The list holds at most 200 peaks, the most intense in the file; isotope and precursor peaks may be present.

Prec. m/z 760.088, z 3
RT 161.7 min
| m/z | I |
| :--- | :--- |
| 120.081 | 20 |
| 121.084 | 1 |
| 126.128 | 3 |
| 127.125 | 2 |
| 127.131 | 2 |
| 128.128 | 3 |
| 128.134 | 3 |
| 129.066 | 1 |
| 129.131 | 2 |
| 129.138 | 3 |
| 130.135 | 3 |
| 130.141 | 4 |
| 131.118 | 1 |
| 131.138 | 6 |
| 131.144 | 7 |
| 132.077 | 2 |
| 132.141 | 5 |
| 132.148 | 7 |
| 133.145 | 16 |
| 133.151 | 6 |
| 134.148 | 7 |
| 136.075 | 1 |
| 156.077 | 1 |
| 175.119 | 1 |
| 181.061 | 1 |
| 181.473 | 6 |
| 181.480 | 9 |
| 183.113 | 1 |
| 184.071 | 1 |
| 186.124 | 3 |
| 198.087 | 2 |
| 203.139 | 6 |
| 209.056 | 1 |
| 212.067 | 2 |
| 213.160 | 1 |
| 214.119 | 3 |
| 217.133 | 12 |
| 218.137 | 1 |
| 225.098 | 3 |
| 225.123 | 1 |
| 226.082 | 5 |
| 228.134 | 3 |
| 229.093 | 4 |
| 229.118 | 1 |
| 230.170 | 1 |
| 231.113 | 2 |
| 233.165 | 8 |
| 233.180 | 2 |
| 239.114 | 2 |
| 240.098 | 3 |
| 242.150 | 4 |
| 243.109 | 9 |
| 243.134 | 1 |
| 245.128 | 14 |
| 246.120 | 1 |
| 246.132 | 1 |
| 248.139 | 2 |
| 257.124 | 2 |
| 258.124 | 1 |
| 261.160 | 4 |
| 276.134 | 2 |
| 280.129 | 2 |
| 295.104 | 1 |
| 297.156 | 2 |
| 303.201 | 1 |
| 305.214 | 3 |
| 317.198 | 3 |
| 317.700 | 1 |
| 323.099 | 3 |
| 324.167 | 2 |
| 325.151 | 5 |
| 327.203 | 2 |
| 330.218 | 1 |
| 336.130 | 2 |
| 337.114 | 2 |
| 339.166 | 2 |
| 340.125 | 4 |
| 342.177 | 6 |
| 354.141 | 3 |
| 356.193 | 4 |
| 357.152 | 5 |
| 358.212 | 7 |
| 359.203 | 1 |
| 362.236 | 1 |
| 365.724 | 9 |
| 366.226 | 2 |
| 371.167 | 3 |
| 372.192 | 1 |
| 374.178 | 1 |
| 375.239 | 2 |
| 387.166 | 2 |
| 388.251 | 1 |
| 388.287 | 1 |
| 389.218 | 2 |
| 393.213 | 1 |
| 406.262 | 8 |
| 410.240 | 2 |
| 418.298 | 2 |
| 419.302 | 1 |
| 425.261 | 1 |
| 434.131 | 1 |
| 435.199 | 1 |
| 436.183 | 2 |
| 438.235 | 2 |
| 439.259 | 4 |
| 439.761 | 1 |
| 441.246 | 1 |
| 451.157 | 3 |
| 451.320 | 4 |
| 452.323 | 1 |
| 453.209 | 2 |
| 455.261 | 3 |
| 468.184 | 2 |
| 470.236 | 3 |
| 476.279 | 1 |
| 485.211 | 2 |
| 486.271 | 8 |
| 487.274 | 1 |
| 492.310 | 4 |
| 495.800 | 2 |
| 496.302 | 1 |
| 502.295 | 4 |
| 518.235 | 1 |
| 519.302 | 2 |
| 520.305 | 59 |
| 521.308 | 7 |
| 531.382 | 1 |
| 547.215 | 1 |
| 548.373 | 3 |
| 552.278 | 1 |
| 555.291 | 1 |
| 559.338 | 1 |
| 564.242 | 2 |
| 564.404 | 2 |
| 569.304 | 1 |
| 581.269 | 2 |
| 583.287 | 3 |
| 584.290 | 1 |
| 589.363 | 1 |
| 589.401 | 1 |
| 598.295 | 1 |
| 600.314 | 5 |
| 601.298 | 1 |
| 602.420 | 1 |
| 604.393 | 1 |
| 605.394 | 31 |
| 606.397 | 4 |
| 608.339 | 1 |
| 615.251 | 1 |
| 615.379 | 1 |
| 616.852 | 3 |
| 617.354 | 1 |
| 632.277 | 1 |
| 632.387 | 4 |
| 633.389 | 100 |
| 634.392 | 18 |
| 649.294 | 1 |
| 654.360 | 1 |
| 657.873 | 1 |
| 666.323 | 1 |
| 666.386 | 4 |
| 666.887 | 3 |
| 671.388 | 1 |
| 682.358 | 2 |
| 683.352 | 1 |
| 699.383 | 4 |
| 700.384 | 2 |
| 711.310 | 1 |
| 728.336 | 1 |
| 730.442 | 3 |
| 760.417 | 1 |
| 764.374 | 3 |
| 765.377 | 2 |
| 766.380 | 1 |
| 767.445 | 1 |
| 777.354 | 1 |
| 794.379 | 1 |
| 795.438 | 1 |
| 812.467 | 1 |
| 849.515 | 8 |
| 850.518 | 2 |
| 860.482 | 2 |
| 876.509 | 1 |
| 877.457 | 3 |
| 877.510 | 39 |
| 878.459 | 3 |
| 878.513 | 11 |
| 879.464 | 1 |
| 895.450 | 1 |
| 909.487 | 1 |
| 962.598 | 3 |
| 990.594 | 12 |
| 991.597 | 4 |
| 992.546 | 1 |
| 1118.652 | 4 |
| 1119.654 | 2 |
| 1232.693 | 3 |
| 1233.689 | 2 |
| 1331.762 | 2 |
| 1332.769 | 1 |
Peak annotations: y2 +LA = 203.139; b1 +[+304.2071]-T = 406.262; b2 +N = 520.305; b3 +I = 633.389; b4 +P = 730.442; b5 +F = 877.510; b6 +L = 990.594; b7 +Q = 1118.652; b8 +N = 1232.693; b9 +V = 1331.762; b2-18 = 502.295; b3-18 = 615.379; b5-17 = 860.482; a2 = 492.310; a3 = 605.394; a5 = 849.515; a6 = 962.598; internal-NV-28 = 186.124; internal-VL = 213.160; internal-NV = 214.119; internal-PF-28 = 217.133; internal-NI = 228.134; internal-NN = 229.093; internal-FL-28 = 233.165; internal-LQ = 242.150; internal-QN = 243.109; internal-PF = 245.128; internal-QF-28 = 248.139; internal-QQ = 257.124; internal-FL = 261.160; internal-QF = 276.134; internal-NVL = 327.203; internal-QNV = 342.177; internal-LQN = 356.193; internal-NNQ = 357.152; internal-IPF = 358.212; internal-NQQ = 371.167; internal-FLQ = 389.218; internal-NVLN = 441.246; internal-LQNV = 455.261; internal-LNNQ = 470.236; internal-NNQQ = 485.211; internal-PFLQ = 486.271; internal-NQQF = 518.235; internal-PFLQN = 600.314; internal-PFLQNV = 699.383; immonium F = 120.081; cleaved tag = 305.214; reporter ion = 126.128; reporter ion = 127.125; reporter ion = 127.131; reporter ion = 128.128; reporter ion = 128.134; reporter ion = 129.131; reporter ion = 129.138; reporter ion = 130.135; reporter ion = 130.141; reporter ion = 131.138; reporter ion = 131.144; reporter ion = 132.141; reporter ion = 132.148; reporter ion = 133.145; reporter ion = 133.151; reporter ion = 134.148; immonium F+i = 121.084; internal-PF-28+i = 218.137; internal-PF+i = 246.132; internal-PFLQ+i = 487.274; b2+i = 521.308; a3+i = 606.397; b3+i = 634.392; internal-PFLQNV+i = 700.384; a5+i = 850.518; b5+i = 878.513; b6+i = 991.597; b7+i = 1119.654; b8+i = 1233.689; b9+i = 1332.769
Top hit: [+304.2071]-TNIPFLQNVLNNQQFLA
Confidence in the match: 99%
Modified residues: a TMTpro tag on the N-terminus | Elemental formula: C98[13C]7H165N25[15N]2O29 | Explained intensity: 72% | Precursor neutral mass: 2277.242 Da | Order taken from the database: L10-F15, L16-A17

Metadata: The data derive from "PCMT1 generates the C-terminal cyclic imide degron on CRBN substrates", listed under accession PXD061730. The study covers Homo sapiens and Mus musculus. Experimental condition: run type: fraction series; material: hippocampus; tmt channels: wild type and Crbn knockout mice (4 each); fraction: 7. Protease for the digest: trypsin. Acquisition: HCD on Orbitrap Eclipse.